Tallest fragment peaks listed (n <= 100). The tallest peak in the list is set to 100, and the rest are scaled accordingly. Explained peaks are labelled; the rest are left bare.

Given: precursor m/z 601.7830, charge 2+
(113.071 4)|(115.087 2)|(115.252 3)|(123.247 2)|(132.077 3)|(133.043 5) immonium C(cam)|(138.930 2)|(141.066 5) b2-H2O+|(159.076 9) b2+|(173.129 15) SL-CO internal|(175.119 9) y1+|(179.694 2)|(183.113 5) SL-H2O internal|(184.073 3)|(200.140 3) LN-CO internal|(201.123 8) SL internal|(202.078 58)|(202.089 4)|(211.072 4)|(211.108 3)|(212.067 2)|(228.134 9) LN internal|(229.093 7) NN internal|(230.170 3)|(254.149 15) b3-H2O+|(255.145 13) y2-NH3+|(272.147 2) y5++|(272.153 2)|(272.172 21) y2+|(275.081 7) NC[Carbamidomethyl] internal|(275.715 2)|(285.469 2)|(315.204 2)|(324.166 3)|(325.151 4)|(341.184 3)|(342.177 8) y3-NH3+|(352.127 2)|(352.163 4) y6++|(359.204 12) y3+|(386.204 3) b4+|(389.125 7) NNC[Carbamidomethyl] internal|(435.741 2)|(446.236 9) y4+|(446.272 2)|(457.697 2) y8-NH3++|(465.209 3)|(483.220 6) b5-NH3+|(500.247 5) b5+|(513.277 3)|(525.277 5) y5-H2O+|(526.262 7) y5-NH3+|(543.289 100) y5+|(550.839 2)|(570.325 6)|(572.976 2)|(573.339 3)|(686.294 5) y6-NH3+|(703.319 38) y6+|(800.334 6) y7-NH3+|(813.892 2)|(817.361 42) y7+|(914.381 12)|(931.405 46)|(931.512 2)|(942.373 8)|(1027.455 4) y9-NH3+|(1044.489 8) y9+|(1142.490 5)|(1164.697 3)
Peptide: ASLNNC[Carbamidomethyl]PSSPR (confidence 0.99)
Molecular formula: C47H79N17O18S; Calculated monoisotopic mass: 1201.5510 Da; Precursor mass error: +0.4 ppm; Share of listed intensity explained: 65%; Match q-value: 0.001; Precursor neutral mass: 1201.551 Da; Residues whose order the peaks leave open: A1-S2, L3-N4

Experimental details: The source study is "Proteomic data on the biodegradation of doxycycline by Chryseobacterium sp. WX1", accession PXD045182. Sample source (organism): Chryseobacterium sp. P567. Experimental condition: strain: WX1; material: cells; time: 24 h; medium: doxycycline degradation medium. Digestion of the proteins employed trypsin. Spectra from Orbitrap Exploris 480, fragmentation method HCD.